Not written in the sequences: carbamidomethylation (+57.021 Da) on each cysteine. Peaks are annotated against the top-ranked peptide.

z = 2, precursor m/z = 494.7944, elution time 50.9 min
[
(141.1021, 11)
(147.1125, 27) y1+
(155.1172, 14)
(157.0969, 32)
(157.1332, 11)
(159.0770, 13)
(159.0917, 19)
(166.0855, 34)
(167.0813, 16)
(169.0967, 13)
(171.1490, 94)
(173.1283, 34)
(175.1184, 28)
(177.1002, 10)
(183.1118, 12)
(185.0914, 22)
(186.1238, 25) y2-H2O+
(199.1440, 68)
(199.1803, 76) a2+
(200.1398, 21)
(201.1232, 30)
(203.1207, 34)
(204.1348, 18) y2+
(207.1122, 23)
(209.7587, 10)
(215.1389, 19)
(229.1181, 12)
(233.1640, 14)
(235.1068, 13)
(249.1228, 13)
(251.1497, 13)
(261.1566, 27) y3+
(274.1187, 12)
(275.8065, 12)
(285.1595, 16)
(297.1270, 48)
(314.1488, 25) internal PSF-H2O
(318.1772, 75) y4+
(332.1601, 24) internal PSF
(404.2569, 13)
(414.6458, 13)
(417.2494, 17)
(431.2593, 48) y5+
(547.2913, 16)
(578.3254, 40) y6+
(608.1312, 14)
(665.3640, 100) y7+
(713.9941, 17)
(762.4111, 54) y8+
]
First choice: LIPSFLGGGK, near certain, 99%
Modified residues: none
Elemental formula: C47H77N11O12
Mass error: -1.1 ppm
Share of listed intensity explained: 40%
Cleavages seen: 8 of 9
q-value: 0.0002
Measured neutral mass: 987.574 Da
Termini: one end was not made by the enzyme

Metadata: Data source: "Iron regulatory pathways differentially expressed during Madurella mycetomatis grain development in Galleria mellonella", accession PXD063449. Sample from Madurella mycetomatis. Recorded for this sample: strain: MM55; material: mycelia; treatment: iron limitation; time: 7 days; medium: iron-deplete yeast nitrogen base with glucose and glutamine, pH 6.5; extract: SDS lysate, FASP tryptic digest. enzyme=trypsin. Setup: Q Exactive, HCD.